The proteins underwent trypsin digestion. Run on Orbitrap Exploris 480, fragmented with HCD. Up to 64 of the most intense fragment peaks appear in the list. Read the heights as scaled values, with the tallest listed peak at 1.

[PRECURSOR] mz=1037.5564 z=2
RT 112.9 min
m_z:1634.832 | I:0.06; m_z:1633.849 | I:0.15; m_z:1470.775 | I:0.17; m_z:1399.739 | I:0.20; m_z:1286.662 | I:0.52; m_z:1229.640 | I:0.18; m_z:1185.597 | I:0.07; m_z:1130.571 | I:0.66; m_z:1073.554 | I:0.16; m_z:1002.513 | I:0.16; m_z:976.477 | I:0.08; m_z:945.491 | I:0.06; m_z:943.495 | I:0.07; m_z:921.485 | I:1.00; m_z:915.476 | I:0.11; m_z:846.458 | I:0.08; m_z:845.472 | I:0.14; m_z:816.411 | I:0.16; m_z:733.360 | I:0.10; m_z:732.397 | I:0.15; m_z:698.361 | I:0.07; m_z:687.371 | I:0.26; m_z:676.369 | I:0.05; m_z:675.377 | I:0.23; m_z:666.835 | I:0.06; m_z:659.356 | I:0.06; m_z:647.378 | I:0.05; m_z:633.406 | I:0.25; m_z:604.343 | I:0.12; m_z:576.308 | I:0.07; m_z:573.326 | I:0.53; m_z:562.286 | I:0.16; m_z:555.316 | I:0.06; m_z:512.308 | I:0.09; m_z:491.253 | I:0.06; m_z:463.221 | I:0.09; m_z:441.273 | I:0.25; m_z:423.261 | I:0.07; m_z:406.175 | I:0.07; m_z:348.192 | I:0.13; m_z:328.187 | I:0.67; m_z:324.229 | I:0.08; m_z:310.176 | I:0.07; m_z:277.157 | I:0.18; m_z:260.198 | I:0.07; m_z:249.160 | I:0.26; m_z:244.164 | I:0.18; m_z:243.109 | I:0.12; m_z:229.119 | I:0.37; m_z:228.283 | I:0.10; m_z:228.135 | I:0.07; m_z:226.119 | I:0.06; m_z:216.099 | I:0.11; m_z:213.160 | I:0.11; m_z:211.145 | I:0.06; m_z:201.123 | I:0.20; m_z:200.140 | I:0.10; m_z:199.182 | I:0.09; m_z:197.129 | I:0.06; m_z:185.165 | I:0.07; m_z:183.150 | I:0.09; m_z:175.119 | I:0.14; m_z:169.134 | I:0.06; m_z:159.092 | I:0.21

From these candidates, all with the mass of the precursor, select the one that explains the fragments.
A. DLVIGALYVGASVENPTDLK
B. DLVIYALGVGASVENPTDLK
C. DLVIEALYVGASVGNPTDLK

Candidate B, DLVIYALGVGASVENPTDLK.

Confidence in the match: 0.99
Peak assignments:
185.165,internal LV-CO
201.123,a2+
213.160,internal LV
216.099,internal GAS
228.135,internal VGA
229.119,b2+
249.160,internal IY-CO
260.198,y2+
277.157,internal IY
310.176,b3-H2O+
328.187,b3+
348.192,internal IYA
423.261,b4-H2O+
441.273,b4+
555.316,y5-H2O+
573.326,y5+
647.378,a6+
675.377,b6+
687.371,y6+
816.411,y7+
845.472,b8+
915.476,y8+
1002.513,y9+
1073.554,y10+
1130.571,y11+
1229.640,y12+
1286.662,y13+
1399.739,y14+
1470.775,y15+
1633.849,y16+